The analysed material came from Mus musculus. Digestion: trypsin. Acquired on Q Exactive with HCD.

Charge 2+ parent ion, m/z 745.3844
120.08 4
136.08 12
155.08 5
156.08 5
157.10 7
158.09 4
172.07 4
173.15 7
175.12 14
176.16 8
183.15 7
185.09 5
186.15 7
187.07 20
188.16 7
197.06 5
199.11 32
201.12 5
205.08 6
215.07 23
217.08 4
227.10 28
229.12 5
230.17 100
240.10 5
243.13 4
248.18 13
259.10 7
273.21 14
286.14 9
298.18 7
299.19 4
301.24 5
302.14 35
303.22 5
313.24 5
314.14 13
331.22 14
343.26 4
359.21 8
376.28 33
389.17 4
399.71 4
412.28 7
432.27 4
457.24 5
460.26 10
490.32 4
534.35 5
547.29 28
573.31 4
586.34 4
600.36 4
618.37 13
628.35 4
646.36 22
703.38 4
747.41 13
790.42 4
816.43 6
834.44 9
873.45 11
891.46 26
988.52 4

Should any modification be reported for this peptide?
Yes. Modification(s): a TMT 6/10/11-plex tag on the N-terminus.

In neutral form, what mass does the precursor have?
The calculation (m/z − 1.00728) × 2 returns 1488.754 Da.

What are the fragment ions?
y2-H2O at 187.07, y2 at 205.08, tag ion at 230.17, internal-PLS at 298.18, y3 at 302.14, a1 at 303.22, internal-SPE at 314.14, b1 at 331.22, y4 at 389.17, a2 at 432.27, b2 at 460.26, b3 at 547.29, a4 at 618.37, b4-H2O at 628.35, b4 at 646.36, b5 at 747.41, b6-H2O at 816.43, b6 at 834.44, b7-H2O at 873.45, b7 at 891.46, b8 at 988.52

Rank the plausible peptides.
  (tmt)-TESVTSGPLSPEG	0.99

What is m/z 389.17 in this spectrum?
m/z 389.17 is identified as y4, representing the last 4 residues (SPEG), charge 1+.

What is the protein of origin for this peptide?
Beta-adducin (Add2, Q9QYB8), residues 683 to 695.